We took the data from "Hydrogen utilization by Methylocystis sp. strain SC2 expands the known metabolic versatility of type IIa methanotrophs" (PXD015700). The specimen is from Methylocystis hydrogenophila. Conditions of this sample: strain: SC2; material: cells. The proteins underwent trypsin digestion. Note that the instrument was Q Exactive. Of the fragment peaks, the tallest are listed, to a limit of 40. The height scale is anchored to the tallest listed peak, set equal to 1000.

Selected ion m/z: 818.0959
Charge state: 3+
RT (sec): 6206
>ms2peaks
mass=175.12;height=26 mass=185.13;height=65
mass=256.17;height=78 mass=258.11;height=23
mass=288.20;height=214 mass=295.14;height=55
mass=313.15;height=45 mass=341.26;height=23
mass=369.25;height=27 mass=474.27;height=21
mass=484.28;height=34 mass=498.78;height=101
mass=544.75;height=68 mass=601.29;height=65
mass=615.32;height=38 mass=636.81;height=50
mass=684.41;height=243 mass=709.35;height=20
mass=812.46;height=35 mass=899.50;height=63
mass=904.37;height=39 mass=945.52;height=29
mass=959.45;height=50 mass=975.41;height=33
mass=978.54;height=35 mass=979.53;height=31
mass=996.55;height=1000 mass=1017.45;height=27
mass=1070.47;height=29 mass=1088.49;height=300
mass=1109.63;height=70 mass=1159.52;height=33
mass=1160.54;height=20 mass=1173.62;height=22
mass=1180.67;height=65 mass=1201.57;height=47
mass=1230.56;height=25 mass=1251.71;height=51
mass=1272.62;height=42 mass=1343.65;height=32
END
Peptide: LAALDMSEQEIAALPSQPIADLR
Posterior probability: 0.99
Calculated monoisotopic mass: 2451.2679 Da; Mass error: -0.8 ppm; Protein match: Efflux RND transporter periplasmic adaptor subunit (F7D13_09160, A0ABX6EII6); Location: 185-207; Neutral mass: 2451.266 Da; Order not fixed by the main ion series: L1-A2, S7-Q9, P18-I19, A20-D21
Matched peaks:
175.12  y1
185.13  b2
256.17  b3
258.11  internal EQ
288.20  y2
295.14  internal PSQ-H2O
313.15  internal PSQ
341.26  a4
369.25  b4
474.27  y4
484.28  b5
498.78  y9++
615.32  b6
684.41  y6
812.46  y7
899.50  y8
959.45  b9
978.54  y9-H2O
979.53  y9-NH3
996.55  y9
1088.49  b10
1109.63  y10
1180.67  y11
1201.57  b11
1251.71  y12
1272.62  b12
1343.65  b13